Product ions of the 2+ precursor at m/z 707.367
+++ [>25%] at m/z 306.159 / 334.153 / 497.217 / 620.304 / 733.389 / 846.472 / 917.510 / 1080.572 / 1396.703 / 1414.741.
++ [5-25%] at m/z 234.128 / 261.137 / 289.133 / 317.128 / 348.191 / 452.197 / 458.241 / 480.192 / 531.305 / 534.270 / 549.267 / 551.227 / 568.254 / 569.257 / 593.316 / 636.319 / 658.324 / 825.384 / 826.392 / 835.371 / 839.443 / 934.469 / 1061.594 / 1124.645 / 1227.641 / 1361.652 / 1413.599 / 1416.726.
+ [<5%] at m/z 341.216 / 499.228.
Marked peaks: 306.159 (a2) | 334.153 (b2) | 348.191 (internal-YAL) | 458.241 (internal-LLAC(+57.02)) | 497.217 (b3) | 549.267 (y4) | 568.254 (b4) | 620.304 (y5) | 733.389 (y6) | 846.472 (y7) | 917.510 (y8) | 1080.572 (y9) | 1227.641 (y10)
Candidate peptides:
1. WFYALLAC(+57.02)LEK	confident
Formula: C69H100N14O16S
Calculated mass: 1412.7162 Da
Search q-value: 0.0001
Protein match: Gem-associated protein 2 (Gemin2, Q9CQQ4)
Location: 203-213
Protein's organism: Mus musculus
Observed mass: 1412.719 Da
Order not shown by the fragments: C8-K11

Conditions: Species of origin: Mus musculus. The sample: treatment: proximity-dependent biotinylation of Lima1 interactors; extract: anti-biotin antibody enrichment of biotinylated peptides. The proteins had been digested by trypsin. Instrument of acquisition: timsTOF Pro. Fragments with a clear isotope pattern were recalculated as singly charged ions.